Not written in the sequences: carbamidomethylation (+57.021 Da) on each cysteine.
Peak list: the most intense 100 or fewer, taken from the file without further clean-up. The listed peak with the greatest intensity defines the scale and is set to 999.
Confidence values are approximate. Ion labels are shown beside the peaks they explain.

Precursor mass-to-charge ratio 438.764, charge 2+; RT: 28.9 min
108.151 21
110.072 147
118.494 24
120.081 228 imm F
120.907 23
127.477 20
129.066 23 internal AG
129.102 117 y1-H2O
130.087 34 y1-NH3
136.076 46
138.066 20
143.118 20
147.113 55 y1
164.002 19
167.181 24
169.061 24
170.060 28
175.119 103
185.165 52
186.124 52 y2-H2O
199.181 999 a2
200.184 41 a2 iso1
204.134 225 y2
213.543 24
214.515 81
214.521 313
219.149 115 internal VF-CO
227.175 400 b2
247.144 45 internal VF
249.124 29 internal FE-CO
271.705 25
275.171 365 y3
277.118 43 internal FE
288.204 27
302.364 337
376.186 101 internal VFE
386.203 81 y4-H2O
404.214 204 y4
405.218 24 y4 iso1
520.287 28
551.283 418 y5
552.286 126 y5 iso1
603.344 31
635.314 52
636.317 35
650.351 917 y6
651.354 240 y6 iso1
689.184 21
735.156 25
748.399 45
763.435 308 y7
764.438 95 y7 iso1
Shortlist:
- ILVFEAGK | very high, 99%
Modified residues: none
Formula: C42H69N9O11
Order not fixed by the main ion series: none

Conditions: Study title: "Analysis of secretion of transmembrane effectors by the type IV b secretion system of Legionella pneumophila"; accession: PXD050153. Taxon: Legionella pneumophila. The enzyme used for digestion was trypsin. Fragmentation: HCD; instrument: Q Exactive.